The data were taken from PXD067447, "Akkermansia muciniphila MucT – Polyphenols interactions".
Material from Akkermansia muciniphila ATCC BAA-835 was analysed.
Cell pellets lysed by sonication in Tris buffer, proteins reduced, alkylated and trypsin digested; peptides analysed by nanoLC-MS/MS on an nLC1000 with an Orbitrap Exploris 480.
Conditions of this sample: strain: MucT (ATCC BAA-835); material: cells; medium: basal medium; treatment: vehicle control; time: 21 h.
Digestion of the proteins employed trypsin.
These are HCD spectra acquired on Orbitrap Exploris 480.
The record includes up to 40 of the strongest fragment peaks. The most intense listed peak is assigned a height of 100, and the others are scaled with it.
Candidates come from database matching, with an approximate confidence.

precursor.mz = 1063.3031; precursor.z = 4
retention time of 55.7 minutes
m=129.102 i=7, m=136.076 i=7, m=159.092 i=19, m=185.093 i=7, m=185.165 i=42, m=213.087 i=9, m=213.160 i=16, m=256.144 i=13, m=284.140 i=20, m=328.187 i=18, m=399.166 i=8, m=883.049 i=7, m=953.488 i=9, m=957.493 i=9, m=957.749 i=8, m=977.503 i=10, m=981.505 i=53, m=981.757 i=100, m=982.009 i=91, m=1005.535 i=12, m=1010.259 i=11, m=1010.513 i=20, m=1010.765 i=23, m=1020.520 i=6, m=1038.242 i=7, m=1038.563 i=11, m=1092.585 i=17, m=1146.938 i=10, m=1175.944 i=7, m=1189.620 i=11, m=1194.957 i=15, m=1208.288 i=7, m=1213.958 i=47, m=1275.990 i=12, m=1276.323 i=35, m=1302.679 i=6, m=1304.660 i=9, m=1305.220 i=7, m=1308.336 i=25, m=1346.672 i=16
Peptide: VIDPWGGSYYVEYLTNELIRKGWAHLQEVEKLGGMAK
Reliability: 0.90
Could also be: -
Chemical formula: C196H297N49O55S
Mass error: +3.8 ppm
Bond coverage: 10 of 36
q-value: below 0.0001
Source protein: methylmalonyl-CoA mutase (Amuc_1983, B2UNS8)
Protein positions: 390-426
Residues whose order the peaks leave open: V1-I2, V11-L26, Q27-K37
Peak labels:
* 1189.620 = y11
* 1038.242 = y27^3+
* 1092.585 = y28^3+
* 1146.938 = y29^3+
* 1175.944 = y30^3+
* 1194.957 = y31^3+
* 1213.958 = y32^3+
* 1275.990 = y33^3+
* 1308.336 = y34^3+
* 981.505 = y34^4+
* 1346.672 = y35^3+
* 1010.259 = y35^4+
* 213.160 = b2
* 328.187 = b3
* 129.102 = y1-H2O
* 185.165 = a2
* 399.166 = internal-DPW
* 136.076 = Y immonium
* 159.092 = W immonium
* 981.757 = y34^4+ iso1
* 982.009 = y34^4+ iso2
* 1010.513 = y35^4+ iso1
* 1010.765 = y35^4+ iso2
* 1276.323 = y33^3+ iso1